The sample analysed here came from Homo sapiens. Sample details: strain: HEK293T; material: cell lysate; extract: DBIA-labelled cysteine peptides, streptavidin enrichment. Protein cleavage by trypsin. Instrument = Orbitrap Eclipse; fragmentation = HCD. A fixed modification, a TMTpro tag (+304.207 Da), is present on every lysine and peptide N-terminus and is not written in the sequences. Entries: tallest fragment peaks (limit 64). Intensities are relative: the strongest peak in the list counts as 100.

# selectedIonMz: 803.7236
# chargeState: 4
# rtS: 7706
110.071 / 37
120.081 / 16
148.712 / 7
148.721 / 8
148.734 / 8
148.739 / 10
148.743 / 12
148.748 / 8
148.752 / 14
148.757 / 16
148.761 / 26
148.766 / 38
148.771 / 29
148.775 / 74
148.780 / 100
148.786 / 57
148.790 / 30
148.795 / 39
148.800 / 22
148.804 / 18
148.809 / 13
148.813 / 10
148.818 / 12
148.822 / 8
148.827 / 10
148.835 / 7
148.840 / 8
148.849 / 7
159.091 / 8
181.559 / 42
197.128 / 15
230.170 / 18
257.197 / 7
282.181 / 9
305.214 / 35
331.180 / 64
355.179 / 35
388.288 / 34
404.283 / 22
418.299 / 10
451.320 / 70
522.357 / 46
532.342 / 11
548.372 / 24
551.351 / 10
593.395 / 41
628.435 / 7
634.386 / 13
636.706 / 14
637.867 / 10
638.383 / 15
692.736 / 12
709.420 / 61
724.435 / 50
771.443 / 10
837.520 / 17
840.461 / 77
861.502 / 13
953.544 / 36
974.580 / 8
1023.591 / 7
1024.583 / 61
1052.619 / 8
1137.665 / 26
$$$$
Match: VFSAMLAIHSNKPALWIMAAK
Estimated confidence: secure, 99%
PTMs: only the fixed ones | Calculated monoisotopic mass: 3210.8595 Da | Matched intensity: 44% | Backbone bonds with an ion: 17 of 20 | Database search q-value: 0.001 | Source protein: U3 small nucleolar RNA-associated protein 6 homolog (UTP6, Q9NYH9) | Residues: 129-149 | Neutral mass: 3210.865 Da | Order not fixed by the main ion series: S10-K12, P13-A14
Fragment assignments: 110.071 is imm(H), 120.081 is imm(F), 159.091 is imm(W), 282.181 is int PAL, 305.214 is tag ion, 404.283 is b1, 451.320 is y1, 522.357 is y2, 551.351 is b2, 593.395 is y3, 634.386 is int SNK, 636.706 is b12^3, 637.867 is b9^2, 638.383 is b3, 692.736 is b14^3, 709.420 is b4, 724.435 is y4, 771.443 is int HSNK, 837.520 is y5, 840.461 is b5, 953.544 is b6, 1023.591 is y6, 1024.583 is b7, 1137.665 is b8